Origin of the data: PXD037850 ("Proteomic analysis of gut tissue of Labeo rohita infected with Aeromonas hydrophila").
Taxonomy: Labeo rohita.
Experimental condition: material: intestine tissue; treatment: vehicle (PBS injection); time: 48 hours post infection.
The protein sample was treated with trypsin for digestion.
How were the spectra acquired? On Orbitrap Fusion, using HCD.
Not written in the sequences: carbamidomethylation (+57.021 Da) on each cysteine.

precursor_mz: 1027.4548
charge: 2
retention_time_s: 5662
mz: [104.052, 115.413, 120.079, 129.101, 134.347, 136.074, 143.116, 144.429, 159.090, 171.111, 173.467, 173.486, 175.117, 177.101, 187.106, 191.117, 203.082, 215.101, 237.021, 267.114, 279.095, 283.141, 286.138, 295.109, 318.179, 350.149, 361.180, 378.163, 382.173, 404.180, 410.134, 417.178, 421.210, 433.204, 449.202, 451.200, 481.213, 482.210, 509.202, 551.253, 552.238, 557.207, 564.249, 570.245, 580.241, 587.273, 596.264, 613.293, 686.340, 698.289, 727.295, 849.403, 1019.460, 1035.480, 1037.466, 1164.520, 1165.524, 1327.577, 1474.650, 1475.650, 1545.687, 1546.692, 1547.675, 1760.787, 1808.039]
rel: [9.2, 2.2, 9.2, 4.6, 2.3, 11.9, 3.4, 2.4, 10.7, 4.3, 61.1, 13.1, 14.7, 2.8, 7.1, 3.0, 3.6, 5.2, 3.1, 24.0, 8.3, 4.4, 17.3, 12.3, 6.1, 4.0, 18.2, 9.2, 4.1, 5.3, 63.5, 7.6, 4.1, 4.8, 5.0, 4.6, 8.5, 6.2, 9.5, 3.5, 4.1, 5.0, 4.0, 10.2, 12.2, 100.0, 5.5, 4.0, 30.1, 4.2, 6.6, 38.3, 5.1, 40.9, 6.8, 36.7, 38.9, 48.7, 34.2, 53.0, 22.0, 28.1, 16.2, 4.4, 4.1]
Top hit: MYDVAFYEWYVPEGER (very high, 99%)
PTMs: none
Elemental formula: C97H128N20O28S
Precursor mass error: +1.1 ppm
Explained intensity: 78%
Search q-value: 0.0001
Observed mass: 2052.895 Da
Order not shown by the fragments: M1-Y2, P12-E13, G14-E15
Assigned peaks:
m/z 587.273: y5
m/z 410.134: b3
m/z 1475.650: y11 M+1
m/z 1327.577: y10
m/z 1035.480: y8
m/z 1165.524: y9 M+1
m/z 849.403: y7
m/z 1164.520: y9
m/z 1474.650: y11
m/z 686.340: y6
m/z 1546.692: y12 M+1
m/z 267.114: a2
m/z 1545.687: y12
m/z 361.180: y3
m/z 286.138: internal-DVA
m/z 175.117: y1
m/z 295.109: b2
m/z 580.241: b5
m/z 136.074: immonium Y
m/z 159.090: immonium W
m/z 570.245: y5-17
m/z 509.202: b4
m/z 120.079: immonium F
m/z 378.163: internal-YDV
m/z 104.052: immonium M
m/z 279.095: internal-YD
m/z 187.106: internal-DV-28
m/z 318.179: internal-VAF
m/z 215.101: internal-DV
m/z 449.202: internal-YDVA
m/z 433.204: internal-DVAF
m/z 171.111: internal-VA
m/z 382.173: internal-AFY
m/z 350.149: internal-WY
m/z 143.116: internal-VA-28